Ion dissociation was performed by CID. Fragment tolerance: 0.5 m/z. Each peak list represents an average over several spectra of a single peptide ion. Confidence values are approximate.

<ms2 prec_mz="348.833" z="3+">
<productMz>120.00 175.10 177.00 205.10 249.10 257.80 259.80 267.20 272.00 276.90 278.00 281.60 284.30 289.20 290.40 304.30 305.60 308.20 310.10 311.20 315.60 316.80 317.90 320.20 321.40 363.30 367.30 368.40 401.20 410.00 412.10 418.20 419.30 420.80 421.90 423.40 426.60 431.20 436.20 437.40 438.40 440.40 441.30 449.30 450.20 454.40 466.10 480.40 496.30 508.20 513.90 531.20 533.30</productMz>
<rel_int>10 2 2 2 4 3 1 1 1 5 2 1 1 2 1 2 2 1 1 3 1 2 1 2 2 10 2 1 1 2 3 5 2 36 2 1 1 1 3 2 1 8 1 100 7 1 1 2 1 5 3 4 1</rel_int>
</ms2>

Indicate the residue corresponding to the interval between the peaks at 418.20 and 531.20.
The gap amounts to 113.00; the matching residue is leucine or isoleucine (L/I) at residue mass 113.08.

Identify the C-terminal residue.
R = arginine.

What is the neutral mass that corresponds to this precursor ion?
1043.477 Da = 3 × (m/z − 1.00728).

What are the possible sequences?
FGDGHLNER
P(correct): 99%
Alternatives: none in contention

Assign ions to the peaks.
Imm-F = 120.00, y2 = 304.30, y6^2+ = 363.30, y3 = 418.20, y3 iso1 = 419.30, y7^2+ = 420.80, y8-H2O^2+ = 440.40, y8^2+ = 449.30, y4 = 531.20

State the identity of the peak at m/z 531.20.
Ion: y4. m/z: 531.20. Corresponds to the last 4 residues (LNER), charge 1+.

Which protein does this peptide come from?
Sensor protein RstB (rstB, P18392), residues 174 to 182.

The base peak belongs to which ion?
m/z 449.30 is identified as y8^2+, representing the last 8 residues (GDGHLNER), charge 2+.

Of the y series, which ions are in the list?
y2, y3, y4, y6, y7 and y8.